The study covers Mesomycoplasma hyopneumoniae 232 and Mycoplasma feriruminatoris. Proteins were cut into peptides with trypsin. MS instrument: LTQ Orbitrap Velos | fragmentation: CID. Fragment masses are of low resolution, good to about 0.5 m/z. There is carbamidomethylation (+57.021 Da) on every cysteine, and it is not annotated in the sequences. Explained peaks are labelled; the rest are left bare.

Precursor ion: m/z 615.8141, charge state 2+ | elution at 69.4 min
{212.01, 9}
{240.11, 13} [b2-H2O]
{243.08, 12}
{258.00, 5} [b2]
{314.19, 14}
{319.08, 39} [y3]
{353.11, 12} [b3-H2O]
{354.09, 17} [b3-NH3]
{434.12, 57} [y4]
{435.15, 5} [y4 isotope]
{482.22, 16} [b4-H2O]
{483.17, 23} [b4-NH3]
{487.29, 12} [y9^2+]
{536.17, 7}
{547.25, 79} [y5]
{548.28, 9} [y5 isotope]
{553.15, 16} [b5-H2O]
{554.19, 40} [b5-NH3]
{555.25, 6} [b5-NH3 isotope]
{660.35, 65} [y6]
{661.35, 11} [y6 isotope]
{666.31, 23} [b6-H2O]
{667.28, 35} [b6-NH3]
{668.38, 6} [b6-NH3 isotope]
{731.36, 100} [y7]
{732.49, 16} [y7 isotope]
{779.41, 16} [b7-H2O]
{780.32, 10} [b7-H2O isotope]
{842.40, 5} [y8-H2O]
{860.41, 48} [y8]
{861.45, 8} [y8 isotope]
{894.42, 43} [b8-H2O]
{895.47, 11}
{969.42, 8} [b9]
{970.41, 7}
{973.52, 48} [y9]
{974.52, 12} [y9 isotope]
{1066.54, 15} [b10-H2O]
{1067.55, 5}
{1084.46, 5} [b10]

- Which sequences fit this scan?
  QELEALIDGDK
Probability correct: 0.99
Close rivals: nothing close

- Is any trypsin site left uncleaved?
  No missed cleavages.

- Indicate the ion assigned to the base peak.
  Identity of m/z 731.36: y7 - the last 7 residues (ALIDGDK), charge 1+.

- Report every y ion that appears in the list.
  y3, y4, y5, y6, y7, y8 and y9.